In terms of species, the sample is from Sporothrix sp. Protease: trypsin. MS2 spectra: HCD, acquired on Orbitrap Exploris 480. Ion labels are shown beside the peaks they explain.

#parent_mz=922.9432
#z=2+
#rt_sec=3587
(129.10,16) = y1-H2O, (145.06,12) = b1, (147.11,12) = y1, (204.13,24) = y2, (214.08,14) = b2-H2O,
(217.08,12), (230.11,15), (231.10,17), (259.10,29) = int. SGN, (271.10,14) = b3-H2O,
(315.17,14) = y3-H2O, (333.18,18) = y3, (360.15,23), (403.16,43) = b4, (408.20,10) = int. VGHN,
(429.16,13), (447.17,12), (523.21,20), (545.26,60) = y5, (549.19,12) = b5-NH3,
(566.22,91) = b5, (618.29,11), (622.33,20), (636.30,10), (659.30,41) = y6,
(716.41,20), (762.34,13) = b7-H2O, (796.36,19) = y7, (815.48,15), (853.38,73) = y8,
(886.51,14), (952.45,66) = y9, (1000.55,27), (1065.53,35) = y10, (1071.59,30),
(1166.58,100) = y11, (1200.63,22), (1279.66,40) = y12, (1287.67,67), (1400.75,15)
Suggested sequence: (+43.01)-TSGNYITIVGHNPDEGK - 90%
Modified residues: carbamylation on the N-terminus | Formula: C78H121N23O29 | Calculated monoisotopic mass: 1843.8701 Da | Precursor mass error: +1.0 ppm | Intensity explained: 67% | Cleavages seen: 13 of 16 | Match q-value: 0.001 | Neutral mass: 1843.872 Da | Order taken from the database: S2-N4, P13-D14